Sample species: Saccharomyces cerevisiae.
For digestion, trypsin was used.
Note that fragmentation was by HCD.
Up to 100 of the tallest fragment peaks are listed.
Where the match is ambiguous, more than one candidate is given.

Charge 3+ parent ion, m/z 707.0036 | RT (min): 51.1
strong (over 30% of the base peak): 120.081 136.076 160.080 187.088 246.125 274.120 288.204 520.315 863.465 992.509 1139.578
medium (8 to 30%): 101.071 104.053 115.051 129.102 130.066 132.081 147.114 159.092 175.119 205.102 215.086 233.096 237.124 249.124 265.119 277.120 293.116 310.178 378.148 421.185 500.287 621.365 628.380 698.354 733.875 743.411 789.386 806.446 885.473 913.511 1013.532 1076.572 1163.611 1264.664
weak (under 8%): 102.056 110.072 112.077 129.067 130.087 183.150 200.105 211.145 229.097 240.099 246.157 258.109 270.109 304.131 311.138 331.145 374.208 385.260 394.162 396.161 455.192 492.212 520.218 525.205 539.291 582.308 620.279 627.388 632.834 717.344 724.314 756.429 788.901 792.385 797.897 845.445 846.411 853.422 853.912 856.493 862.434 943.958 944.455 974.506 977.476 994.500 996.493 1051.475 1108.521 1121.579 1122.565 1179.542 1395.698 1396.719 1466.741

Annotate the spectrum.
immonium Q = 101.071, immonium E = 102.056, immonium M = 104.053, immonium Y = 136.076, y1 = 175.119, a2 = 205.102, b2-18 = 215.086, b2 = 233.096, y2 = 288.204, internal AMT = 304.131, internal QAM = 331.145, b3-18 = 378.148, internal TYE = 394.162, b3 = 396.161, internal YEQA = 492.212, y4 = 500.287, b4 = 525.205, y10^2 = 582.308, y5 = 628.380, y11^2 = 632.834, y12^2 = 698.354, y13^2 = 733.875, y6 = 743.411, y14-18^2 = 788.901, y14-17^2 = 789.386, y14^2 = 797.897, y15-18^2 = 853.422, y15-17^2 = 853.912, y7 = 856.493, y15^2 = 862.434, y8 = 913.511, y16^2 = 943.958, y16^2 13C = 944.455, y9 = 1076.572, y10 = 1163.611, y11 = 1264.664, y12 = 1395.698, y13 = 1466.741

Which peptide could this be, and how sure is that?
MTYEQAMTSYGIDKPDLR, probability 0.99
Probable second peptide in the scan: SWFEGGQTPIYK (2+, m/z 706.85): y1 = 147.114, b2 = 274.120, y2 = 310.178, y4 = 520.315, y5 = 621.365, y7 = 806.446, y8 = 863.465, y9 = 992.509, y10 = 1139.578